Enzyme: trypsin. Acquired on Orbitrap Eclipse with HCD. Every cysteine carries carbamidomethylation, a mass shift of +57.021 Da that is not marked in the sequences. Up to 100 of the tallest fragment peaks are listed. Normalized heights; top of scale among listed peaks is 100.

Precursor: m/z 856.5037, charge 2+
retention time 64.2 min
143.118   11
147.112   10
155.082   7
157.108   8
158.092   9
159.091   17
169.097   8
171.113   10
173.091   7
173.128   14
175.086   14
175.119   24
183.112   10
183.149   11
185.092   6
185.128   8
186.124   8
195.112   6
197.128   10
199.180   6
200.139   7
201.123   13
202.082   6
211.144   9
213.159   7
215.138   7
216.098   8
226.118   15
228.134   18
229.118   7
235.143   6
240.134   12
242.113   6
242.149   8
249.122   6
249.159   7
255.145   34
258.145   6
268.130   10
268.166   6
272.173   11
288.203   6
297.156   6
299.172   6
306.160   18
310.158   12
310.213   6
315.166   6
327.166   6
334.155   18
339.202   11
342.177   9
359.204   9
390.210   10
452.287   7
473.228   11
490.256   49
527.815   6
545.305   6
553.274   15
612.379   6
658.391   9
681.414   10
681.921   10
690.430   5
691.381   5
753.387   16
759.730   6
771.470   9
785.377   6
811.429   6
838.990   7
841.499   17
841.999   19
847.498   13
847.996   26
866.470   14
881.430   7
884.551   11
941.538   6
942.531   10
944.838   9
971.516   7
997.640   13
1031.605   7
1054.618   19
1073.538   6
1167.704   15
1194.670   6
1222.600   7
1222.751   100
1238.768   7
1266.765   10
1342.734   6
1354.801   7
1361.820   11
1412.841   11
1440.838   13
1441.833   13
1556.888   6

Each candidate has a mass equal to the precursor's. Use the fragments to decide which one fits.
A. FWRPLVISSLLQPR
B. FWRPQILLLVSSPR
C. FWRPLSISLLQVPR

B, namely FWRPQILLLVSSPR. The number of matched b and y ions is 6 for A, 17 for B and 7 for C.

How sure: 0.99
Peaks accounted for:
  175.119 y1
  272.173 y2
  359.204 y3
  545.305 y5
  658.391 y6
  771.470 y7
  884.551 y8
  997.640 y9
  1222.751 y11
  334.155 b2
  490.256 b3
  941.538 b7
  1054.618 b8
  527.815 b8++
  1167.704 b9
  1266.765 b10
  1440.838 b12
  157.108 y1-H2O
  158.092 y1-NH3
  255.145 y2-NH3
  342.177 y3-NH3
  1361.820 y12-NH3
  681.414 y12-NH3++
  473.228 b3-NH3
  811.429 b6-NH3
  306.160 a2
  1412.841 a12
  847.498 precursor-H2O++
  847.996 precursor-NH3++
  185.092 internal SP
  213.159 internal LV
  226.118 internal PQ
  242.149 internal QI
  339.202 internal PQI
  452.287 internal PQIL
  159.091 immonium W
  681.921 y12-NH3++ 13C
  1441.833 b12 13C